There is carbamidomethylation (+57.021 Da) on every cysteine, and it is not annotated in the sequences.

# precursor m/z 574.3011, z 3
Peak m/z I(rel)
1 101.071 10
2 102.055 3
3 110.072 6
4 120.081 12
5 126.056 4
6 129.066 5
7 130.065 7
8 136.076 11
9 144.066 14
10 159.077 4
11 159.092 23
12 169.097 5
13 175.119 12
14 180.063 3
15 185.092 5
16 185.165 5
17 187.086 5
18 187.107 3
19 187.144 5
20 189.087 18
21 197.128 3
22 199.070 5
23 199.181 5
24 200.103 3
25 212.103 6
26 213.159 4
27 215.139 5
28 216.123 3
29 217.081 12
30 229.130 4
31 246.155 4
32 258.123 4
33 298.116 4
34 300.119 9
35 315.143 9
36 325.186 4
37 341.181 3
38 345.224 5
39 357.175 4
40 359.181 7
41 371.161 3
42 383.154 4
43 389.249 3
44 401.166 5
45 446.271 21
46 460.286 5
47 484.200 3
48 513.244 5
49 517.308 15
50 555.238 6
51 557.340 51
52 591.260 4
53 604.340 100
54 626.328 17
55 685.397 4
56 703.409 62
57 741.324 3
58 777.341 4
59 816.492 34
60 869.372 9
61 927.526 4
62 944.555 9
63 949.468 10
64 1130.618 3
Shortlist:
1. DTTTTAWQIVSATVAR - 99%
Chemical formula: C74H121N21O26
Calculated monoisotopic mass: 1719.8792 Da
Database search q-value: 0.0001
Protein match: Titin isoform X1 (ttn.2, A0AC58GHF7)
Location: 24226-24241
Taxon: Danio rerio
Order not fixed by the main ion series: D1-T2, T3-A6
Peak assignments: Imm-Q (101.071) | internal SA (159.077) | Imm-W (159.092) | internal VS-H2O (169.097) | y1 (175.119) | internal IV-CO (185.165) | internal VS (187.107) | a2 (189.087) | b2-H2O (199.070) | internal IV (213.159) | b2 (217.081) | y2-NH3 (229.130) | y2 (246.155) | internal AW (258.123) | b3-H2O (300.119) | internal WQ (315.143) | y3 (345.224) | b4-H2O (401.166) | y4 (446.271) | y5 (517.308) | b6 (591.260) | y6 (604.340) | y7-H2O (685.397) | y7 (703.409) | b7 (777.341) | y8 (816.492) | y9-NH3 (927.526) | y9 (944.555) | y10 (1130.618)

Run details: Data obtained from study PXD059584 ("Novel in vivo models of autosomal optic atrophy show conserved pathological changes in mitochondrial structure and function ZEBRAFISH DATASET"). Sample organism: Danio rerio. Experimental condition: material: larval heads. The protease here was trypsin. The instrument in this experiment was Q Exactive. Fragments with a clear isotope pattern were recalculated as singly charged ions.